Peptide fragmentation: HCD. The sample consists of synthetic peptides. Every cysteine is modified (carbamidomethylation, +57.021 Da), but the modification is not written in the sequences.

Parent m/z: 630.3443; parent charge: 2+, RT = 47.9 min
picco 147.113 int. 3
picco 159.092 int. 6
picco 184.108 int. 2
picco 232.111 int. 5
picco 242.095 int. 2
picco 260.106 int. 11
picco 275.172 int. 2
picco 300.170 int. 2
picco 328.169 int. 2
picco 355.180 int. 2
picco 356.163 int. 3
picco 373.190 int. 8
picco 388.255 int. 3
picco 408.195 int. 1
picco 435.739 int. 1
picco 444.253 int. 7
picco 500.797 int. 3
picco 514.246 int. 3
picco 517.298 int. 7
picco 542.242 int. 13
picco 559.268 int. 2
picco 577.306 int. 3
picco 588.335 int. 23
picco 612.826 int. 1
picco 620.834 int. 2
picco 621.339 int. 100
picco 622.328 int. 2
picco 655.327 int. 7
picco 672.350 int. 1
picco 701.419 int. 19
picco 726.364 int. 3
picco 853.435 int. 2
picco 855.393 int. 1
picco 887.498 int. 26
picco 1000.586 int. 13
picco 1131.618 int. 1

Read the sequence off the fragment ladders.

Precursor m/z 630.3443, charge 2+, neutral mass 1258.674 Da.

Stepping through the y ions from the C-terminus, beginning from water plus a proton (19.018):
y1 147.113: +128.095 = K
y2 275.172: +128.059 = Q
y3 388.255: +113.083 = L/I
y4 517.298: +129.043 = E
y5 588.335: +71.037 = A
y6 701.419: +113.084 = L/I
y7 887.498: +186.079 = W
y8 1000.586: +113.088 = L/I
y9 1131.618: +131.032 = M
From the last y ion to the intact peptide (MH+): 128.06 = Q

We read the b series from the N-terminus, starting from a proton (1.007):
b2 260.106: +259.099 = possibly C(+57.02) + V, or M + Q
b3 373.190: +113.084 = L/I
b4 559.268: +186.078 = W
b5 672.350: +113.082 = L/I

The sequence assigned to this spectrum is QMIWLAELQK, and its computed mass is 1258.674 Da. The masses do not tell L from I, so that choice is not read from the ladders.

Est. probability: 99%
Ion assignments:
147.113  y1
275.172  y2
388.255  y3
517.298  y4
588.335  y5
701.419  y6
887.498  y7
444.253  y7^2+
1000.586  y8
500.797  y8^2+
1131.618  y9
260.106  b2
373.190  b3
559.268  b4
672.350  b5
435.739  y7-NH3^2+
242.095  b2-H2O
355.180  b3-H2O
356.163  b3-NH3
542.242  b4-NH3
655.327  b5-NH3
726.364  b6-NH3
232.111  a2
621.339  precursor-H2O^2+
300.170  internal IW
159.092  imm. W